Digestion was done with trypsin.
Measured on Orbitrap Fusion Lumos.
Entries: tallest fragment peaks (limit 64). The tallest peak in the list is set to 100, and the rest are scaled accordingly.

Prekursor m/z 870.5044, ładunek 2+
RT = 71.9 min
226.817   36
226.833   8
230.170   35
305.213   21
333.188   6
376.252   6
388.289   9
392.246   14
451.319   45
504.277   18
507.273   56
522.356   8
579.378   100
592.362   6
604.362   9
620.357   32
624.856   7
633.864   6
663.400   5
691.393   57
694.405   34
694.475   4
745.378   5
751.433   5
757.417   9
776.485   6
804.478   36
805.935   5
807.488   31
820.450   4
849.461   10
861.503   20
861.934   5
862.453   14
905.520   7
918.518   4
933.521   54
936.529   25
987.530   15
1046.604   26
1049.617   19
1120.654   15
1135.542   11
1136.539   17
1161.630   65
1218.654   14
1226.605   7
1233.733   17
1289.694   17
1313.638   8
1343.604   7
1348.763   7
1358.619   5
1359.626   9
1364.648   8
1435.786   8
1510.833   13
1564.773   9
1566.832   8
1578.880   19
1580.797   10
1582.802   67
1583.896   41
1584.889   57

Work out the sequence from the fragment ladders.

Precursor at m/z 870.5044 and 2+, hence neutral mass 1738.994 Da.

y series (read from the C-terminus; start 19.018, water plus a proton):
y1 451.319: +432.301 = K(+304.21)
y2 522.356: +71.037 = A
y3 579.378: +57.022 = G
y4 694.405: +115.027 = D
y5 807.488: +113.083 = L/I
y6 936.529: +129.041 = E
y7 1049.617: +113.088 = L/I
y8 1120.654: +71.037 = A
y9 1233.733: +113.079 = L/I
y10 1348.763: +115.030 = D
From the last y ion up to MH+: 391.24 = S with the terminal +304.21

The b ions, taken from the N-terminus, build up from a proton (1.007):
b1 392.246: +391.239 = S with the terminal +304.21
b2 507.273: +115.027 = D
b3 620.357: +113.084 = L/I
b4 691.393: +71.036 = A
b5 804.478: +113.085 = L/I
b6 933.521: +129.043 = E
b7 1046.604: +113.083 = L/I
b8 1161.630: +115.026 = D
b9 1218.654: +57.024 = G
b10 1289.694: +71.040 = A
(MH+ - H2O) less the final b ion: 432.30 = K(+304.21)

The sequence assigned to this spectrum is [TMTpro]-SDLALELDGAK[TMTpro], and its computed mass is 1738.996 Da. These steps cannot tell L from I.

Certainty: 99%
Interpreted peaks: whole tag at 305.213, b1 at 392.246, y1 at 451.319, b2 at 507.273, y2 at 522.356, y3 at 579.378, a3 at 592.362, b3 at 620.357, a4 at 663.400, b4 at 691.393, y4 at 694.405, a5 at 776.485, b5 at 804.478, y5 at 807.488, parent-H2O++ at 861.503, a6 at 905.520, y6-H2O at 918.518, b6 at 933.521, y6 at 936.529, b7 at 1046.604, y7 at 1049.617, y8 at 1120.654, b8 at 1161.630, b9 at 1218.654, y9 at 1233.733, b10 at 1289.694, y10 at 1348.763